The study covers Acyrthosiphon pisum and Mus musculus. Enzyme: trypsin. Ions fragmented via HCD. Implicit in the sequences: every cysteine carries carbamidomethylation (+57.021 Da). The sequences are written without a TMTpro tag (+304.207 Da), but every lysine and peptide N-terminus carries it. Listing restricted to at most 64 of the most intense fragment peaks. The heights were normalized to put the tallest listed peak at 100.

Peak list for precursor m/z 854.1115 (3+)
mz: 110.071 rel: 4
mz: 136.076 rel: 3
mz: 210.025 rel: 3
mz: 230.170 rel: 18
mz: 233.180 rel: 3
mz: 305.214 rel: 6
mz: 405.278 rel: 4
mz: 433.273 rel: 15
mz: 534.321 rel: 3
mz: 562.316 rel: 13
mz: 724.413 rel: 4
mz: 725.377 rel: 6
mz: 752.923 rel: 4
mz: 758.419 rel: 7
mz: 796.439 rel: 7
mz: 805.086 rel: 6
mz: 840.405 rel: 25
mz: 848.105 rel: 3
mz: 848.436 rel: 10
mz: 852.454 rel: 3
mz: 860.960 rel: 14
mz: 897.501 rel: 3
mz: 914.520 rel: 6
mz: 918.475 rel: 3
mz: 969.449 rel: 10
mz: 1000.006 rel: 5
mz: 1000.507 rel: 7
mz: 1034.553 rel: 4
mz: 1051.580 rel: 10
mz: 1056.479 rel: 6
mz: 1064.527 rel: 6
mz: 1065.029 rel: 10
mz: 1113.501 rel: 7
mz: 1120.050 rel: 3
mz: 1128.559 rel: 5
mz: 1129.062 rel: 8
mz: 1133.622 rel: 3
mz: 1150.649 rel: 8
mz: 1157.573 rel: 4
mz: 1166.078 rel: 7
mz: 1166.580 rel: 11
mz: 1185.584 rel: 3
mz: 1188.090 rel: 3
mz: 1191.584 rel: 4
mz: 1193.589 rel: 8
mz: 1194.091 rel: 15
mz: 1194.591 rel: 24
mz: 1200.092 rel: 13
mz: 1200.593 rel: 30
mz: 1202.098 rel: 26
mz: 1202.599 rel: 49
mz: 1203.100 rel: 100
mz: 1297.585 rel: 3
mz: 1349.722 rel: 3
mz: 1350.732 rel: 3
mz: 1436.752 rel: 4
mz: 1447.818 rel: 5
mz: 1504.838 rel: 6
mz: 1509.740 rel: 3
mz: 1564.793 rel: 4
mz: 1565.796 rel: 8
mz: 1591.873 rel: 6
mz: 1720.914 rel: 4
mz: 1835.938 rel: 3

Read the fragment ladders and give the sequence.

A neutral mass of 2559.313 Da follows from the precursor at m/z 854.1115 with charge 3+.

From a start of water plus a proton (19.018), the y ions read from the C-terminal end:
y ion 758.419: +739.401 = a gap, not read here
y ion 914.520: +156.101 = R
y ion 1051.580: +137.060 = H
y ion 1150.649: +99.069 = V
y ion 1447.818: +297.169 = a gap, not read here
y ion 1504.838: +57.020 = G
y ion 1591.873: +87.035 = S
y ion 1720.914: +129.041 = E
y ion 1835.938: +115.024 = D
What is left from the last y ion to MH+: 724.38 = a gap, not read here

b series (read from the N-terminus; start 1.007, a proton):
b1 433.273: +432.266 = Q with the terminal +304.21
b2 562.316: +129.043 = E
b3 725.377: +163.061 = Y
b4 840.405: +115.028 = D
b5 969.449: +129.044 = E
b6 1056.479: +87.030 = S
b7 1113.501: +57.022 = G
b9 1297.585: +184.084 = possibly P + S (order not shown)
b11 1509.740: +212.155 = possibly L/I + V (order not shown)

Between the cleavages of b 1297.585 and y 1150.649, by the precursor mass: 113.09 = L/I

These steps get as far as QEYDESG[184.084 Da]LVHR[739.401 Da], leaving the gaps open. L stands for leucine or isoleucine, which have the same mass.

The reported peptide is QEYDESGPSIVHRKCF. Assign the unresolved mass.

184.084 Da is PS, whose residues add up to 184.085.
739.401 Da is K[+304.2071]C[+57.0215]F, whose residues add up to 739.401.
Calculated mass 2559.304 Da; observed 2559.313 Da.

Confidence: 99%
Peaks accounted for: y3 = 758.419 | y4 = 914.520 | y5 = 1051.580 | y6 = 1150.649 | y9 = 1447.818 | y9^2 = 724.413 | y10 = 1504.838 | y10^2 = 752.923 | y11 = 1591.873 | y11^2 = 796.439 | y12 = 1720.914 | y12^2 = 860.960 | y13 = 1835.938 | y13^2 = 918.475 | y14^2 = 1000.006 | y15^2 = 1064.527 | b1 = 433.273 | b2 = 562.316 | b3 = 725.377 | b4 = 840.405 | b5 = 969.449 | b6 = 1056.479 | b7 = 1113.501 | b9 = 1297.585 | b11 = 1509.740 | y4-NH3 = 897.501 | y5-NH3 = 1034.553 | y6-NH3 = 1133.622 | y12-NH3^2 = 852.454 | a1 = 405.278 | a2 = 534.321 | parent-H2O^3 = 848.105 | parent-NH3^3 = 848.436 | Imm-H = 110.071 | Imm-Y = 136.076 | intact tag = 305.214 | y14^2+i = 1000.507 | y15^2+i = 1065.029